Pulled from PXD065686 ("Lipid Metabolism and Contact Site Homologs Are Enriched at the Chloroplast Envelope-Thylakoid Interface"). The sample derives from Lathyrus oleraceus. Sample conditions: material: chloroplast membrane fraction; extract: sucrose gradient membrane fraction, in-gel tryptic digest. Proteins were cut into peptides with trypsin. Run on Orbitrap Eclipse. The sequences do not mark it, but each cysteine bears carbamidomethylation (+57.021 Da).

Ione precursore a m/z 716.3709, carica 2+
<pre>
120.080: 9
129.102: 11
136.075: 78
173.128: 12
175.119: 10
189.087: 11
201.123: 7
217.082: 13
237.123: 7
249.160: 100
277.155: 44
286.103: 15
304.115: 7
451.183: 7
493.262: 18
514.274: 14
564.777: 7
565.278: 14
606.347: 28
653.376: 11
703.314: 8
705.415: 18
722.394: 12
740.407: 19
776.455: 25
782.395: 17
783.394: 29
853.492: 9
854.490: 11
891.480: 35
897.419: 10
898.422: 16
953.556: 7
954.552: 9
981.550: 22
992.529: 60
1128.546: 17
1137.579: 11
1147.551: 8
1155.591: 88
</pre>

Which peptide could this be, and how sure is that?
#1 YLYTDAVLSSATK	confident, 99%

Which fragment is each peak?
129.10 y1-H2O+, 136.08 imm(Y), 173.13 LS-CO internal, 201.12 LS internal, 249.16 a2+, 277.16 b2+, 451.18 YTDA internal, 493.26 y5+, 606.35 y6+, 705.42 y7+, 776.46 y8+, 891.48 y9+, 992.53 y10+, 1137.58 y11-H2O+, 1155.59 y11+
Probable co-eluting peptide: SESIFVDKNLIDGPNPNQR (3+), giving 175.12 y1+, 217.08 b2+, 304.12 b3+, 514.27 y4+, 782.40 y7+, 897.42 y8+